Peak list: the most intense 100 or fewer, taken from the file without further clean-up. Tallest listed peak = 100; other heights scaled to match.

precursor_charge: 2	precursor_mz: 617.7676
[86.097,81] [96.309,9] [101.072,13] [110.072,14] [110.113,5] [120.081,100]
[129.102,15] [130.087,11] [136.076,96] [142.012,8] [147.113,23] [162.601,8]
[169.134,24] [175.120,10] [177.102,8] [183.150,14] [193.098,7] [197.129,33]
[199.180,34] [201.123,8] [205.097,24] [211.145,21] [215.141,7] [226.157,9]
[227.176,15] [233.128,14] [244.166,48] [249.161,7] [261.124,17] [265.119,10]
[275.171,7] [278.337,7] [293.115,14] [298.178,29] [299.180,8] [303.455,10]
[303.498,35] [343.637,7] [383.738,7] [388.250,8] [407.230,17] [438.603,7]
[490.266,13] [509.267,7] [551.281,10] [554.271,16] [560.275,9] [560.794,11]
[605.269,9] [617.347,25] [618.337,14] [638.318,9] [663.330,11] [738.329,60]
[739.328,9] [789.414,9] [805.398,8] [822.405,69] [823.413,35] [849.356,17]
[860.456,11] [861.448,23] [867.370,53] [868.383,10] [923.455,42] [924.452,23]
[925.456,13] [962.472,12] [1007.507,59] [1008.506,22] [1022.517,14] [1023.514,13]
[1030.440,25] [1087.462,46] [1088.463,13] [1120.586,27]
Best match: FGYESEDYPK
Match probability: 99%
Chemical formula: C57H75N11O20; Theoretical neutral mass: 1233.5190 Da; Cleavages seen: 7 of 9; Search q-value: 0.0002; Observed mass: 1233.521 Da; Residues whose order the peaks leave open: S5-D7
Explained peaks:
120.081,immonium F
129.102,y1-H2O
130.087,y1-NH3
136.076,immonium Y
147.113,y1
177.102,a2
205.097,b2
226.157,y2-H2O
244.166,y2
407.230,y3
738.329,y6
739.328,y6 iso1
849.356,y7-H2O
867.370,y7
1030.440,y8
1087.462,y9
1088.463,y9 iso1

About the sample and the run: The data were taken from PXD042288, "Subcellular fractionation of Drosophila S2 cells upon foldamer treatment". Source organism: Drosophila melanogaster. Sample conditions: material: cultured cells; medium: Schneider's Drosophila medium; time: 48 h. enzyme=trypsin. Setup: Q Exactive HF, HCD.